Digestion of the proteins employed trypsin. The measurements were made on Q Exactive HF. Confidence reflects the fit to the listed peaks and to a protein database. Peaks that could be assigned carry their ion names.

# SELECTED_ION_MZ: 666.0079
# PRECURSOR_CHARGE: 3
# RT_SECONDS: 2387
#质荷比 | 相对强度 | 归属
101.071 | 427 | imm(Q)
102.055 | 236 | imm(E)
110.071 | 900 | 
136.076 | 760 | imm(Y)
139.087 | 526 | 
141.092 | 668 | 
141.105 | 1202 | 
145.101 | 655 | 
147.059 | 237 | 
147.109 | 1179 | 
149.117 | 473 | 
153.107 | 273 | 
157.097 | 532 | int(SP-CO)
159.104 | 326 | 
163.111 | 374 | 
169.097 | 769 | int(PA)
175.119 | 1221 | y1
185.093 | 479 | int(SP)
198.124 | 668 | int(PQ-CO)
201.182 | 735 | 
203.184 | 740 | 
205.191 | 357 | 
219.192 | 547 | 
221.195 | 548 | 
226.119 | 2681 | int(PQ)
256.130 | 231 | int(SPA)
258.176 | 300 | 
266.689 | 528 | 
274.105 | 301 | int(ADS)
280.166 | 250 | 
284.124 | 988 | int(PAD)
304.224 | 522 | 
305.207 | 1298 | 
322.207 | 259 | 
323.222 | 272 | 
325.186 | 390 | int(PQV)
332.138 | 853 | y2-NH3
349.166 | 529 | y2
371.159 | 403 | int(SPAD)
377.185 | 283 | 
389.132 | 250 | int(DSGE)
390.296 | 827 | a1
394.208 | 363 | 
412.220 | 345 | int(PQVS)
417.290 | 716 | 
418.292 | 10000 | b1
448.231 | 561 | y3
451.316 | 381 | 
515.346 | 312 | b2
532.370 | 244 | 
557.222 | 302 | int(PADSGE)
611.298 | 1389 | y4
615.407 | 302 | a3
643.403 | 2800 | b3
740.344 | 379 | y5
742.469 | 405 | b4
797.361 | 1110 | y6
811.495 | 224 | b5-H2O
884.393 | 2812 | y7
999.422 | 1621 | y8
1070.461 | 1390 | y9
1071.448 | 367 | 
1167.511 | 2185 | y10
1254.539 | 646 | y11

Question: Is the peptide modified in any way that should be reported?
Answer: Yes. Mods: an iTRAQ 8-plex tag on the N-terminus and propionamide on C14.

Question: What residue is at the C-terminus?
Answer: That is arginine (R).

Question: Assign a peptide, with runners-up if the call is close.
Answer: [+304.2054]-LPQVSPADSGEYVC[+71.0371]R - probable, 90%

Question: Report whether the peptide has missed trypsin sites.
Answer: It has none.

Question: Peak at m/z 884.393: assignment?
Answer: At m/z 884.393: y7, corresponding to the last 7 residues (SGEYVCR), charge 1+.